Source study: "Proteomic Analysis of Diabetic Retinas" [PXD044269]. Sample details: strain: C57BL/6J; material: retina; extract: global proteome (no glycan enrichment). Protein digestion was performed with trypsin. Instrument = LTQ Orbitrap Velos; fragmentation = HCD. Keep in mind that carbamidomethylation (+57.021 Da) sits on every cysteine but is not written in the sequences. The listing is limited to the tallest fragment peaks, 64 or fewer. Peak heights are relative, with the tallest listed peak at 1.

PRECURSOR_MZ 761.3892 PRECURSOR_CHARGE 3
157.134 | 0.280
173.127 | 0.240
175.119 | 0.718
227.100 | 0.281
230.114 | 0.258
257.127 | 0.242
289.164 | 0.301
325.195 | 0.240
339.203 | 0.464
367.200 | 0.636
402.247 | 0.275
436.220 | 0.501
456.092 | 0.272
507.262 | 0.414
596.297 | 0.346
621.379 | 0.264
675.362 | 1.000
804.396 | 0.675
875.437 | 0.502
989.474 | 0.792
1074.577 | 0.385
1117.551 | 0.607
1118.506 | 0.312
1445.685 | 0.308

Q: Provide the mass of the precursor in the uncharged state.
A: It comes to 2281.146 Da, via (m/z − 1.00728) × 3.

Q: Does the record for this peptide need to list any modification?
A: Yes - cyclisation to pyroglutamate on the N-terminus.

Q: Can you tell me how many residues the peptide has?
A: 21 residues long.

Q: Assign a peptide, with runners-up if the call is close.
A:
1. [-17.0265]-QAALSAALQQSLQNAESWINR [99%]

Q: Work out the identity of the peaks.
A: {"y(1)": 175.119, "y(2)": 289.164, "y(3)": 402.247, "y(5)": 675.362, "y(6)": 804.396, "y(7)": 875.437, "y(8)": 989.474, "y(9)": 1117.551, "y(12)": 1445.685, "b(4)": 367.200, "b(7)": 596.297, "b(5)-H2O": 436.220, "b(6)-H2O": 507.262, "a(4)": 339.203, "int. SAA": 230.114, "int. QQ": 257.127}

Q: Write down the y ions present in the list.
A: y1, y2, y3, y5, y6, y7, y8, y9 and y12.